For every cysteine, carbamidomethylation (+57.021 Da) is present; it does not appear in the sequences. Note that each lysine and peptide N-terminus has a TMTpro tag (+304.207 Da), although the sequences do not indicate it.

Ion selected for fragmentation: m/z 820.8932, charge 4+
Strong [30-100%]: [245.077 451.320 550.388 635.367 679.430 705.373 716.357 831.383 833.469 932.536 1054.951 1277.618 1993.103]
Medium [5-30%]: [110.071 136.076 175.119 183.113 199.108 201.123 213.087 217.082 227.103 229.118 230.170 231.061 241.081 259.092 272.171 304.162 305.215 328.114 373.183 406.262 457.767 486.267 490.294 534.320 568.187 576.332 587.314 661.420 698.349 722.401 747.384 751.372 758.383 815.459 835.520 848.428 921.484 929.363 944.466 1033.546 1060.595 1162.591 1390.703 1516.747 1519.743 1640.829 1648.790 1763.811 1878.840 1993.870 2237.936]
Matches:
- TQTPTVQEES(ph)EEEEVDETGVEVK	80%
- TQTPTVQEESEEEEVDET(ph)GVEVK	20%
The site of the modification is ambiguous.
Measured neutral mass: 3279.544 Da
Peak assignments under the best match:
451.32 y(1)
635.37 b(3)
550.39 y(2)
932.54 b(6)
679.43 y(3)
833.47 b(5)
835.52 y(5)
1060.60 b(7)
815.46 b(5)-H2O
534.32 b(2)
406.26 b(1)
305.22 cleaved tag
661.42 y(3)-H2O
1516.75 b(11)-H3PO4

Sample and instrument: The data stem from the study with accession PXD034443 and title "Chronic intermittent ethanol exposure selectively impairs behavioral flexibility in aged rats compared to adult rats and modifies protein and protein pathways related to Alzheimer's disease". Sample species: Rattus norvegicus. Experimental condition: material: hippocampus; time: young adult (8 weeks old at start); extract: phosphopeptide enrichment; tmt mix: ethanol gavage and water gavage rats; fraction: 3. Digestion enzyme: trypsin. Analysis was carried out on Q Exactive HF.